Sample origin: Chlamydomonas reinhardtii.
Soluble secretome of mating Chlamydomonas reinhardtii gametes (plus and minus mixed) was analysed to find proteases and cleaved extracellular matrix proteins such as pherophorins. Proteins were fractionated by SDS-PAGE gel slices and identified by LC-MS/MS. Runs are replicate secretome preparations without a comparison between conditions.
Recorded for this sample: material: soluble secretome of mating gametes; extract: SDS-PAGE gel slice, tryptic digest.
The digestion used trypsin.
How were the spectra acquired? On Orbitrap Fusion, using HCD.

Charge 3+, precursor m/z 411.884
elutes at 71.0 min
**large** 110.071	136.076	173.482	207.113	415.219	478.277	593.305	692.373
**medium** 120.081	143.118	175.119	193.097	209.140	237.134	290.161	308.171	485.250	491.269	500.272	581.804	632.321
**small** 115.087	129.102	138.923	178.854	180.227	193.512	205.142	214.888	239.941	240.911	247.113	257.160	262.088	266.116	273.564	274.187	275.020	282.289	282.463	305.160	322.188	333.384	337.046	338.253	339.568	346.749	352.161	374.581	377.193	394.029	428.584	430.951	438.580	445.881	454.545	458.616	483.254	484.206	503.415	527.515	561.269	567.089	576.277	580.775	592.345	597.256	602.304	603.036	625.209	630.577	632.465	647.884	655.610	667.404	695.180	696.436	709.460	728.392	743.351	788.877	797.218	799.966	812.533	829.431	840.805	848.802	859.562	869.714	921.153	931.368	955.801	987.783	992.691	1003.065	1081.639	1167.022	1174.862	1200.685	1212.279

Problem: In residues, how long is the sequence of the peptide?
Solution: 11 amino acid residues.

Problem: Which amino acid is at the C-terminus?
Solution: Residue: arginine (R).

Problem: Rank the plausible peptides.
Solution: AYGIHVN[+0.9840]GFVR
Probability: 99%

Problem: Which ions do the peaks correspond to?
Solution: 136.076 Y immonium, 415.219 y7++, 593.305 y5, 692.373 y6, 207.113 a2, 478.277 y4, 110.071 H immonium, 500.272 y9++, 308.171 int GIH, 209.140 int HV-CO, 581.804 y10++, 175.119 y1, 120.081 F immonium, 237.134 int HV, 829.431 y7, 576.277 y5-NH3, 257.160 y2-NH3, 352.161 int HVN[+0.9840], 274.187 y2

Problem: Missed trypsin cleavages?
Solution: None present.

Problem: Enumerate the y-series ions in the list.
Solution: y1, y2, y4, y5, y6, y7, y9 and y10.

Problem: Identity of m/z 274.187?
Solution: Identity of m/z 274.187: y2 - the last 2 residues (VR), charge 1+.

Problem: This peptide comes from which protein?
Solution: Nudix hydrolase domain-containing protein (CHLRE_13g582201v5, A0A2K3D0H1), residues 126 to 136.